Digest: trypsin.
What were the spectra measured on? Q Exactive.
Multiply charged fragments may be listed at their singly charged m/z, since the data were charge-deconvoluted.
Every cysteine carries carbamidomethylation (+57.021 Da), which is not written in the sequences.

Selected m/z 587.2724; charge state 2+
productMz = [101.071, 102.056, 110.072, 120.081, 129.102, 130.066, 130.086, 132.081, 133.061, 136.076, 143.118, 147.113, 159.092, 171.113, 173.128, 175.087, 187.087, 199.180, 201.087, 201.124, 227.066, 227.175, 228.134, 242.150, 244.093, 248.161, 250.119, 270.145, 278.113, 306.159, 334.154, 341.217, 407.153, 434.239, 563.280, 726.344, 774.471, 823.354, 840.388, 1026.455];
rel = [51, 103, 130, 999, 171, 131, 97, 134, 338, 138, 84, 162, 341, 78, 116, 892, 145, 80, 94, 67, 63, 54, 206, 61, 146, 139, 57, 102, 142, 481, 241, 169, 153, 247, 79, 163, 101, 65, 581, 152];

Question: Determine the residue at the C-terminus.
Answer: K, lysine.

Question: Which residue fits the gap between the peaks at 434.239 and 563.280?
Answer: A gap of 129.041 fits glutamate (E), residue mass 129.043.

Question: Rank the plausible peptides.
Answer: FWNYEWTK
Match probability: 99%

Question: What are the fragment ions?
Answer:
Imm-F	120.081
y6	840.388
a2	306.159
Imm-W	159.092
y3	434.239
b2	334.154
y1-H2O	129.102
y5	726.344
y1	147.113
internal NYE	407.153
internal NY	278.113
y2	248.161
Imm-Y	136.076
Imm-E	102.056
y1-NH3	130.086
y4	563.280
y6-NH3	823.354
internal NY-CO	250.119

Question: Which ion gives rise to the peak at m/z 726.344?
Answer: m/z 726.344 represents y5, namely the last 5 residues (YEWTK), charge 1+.

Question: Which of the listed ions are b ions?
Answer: b2.

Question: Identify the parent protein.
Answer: Ribonuclease T2 (rnaset2, B8XY56), residues 99 to 106.

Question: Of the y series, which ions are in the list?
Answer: y1, y2, y3, y4, y5 and y6.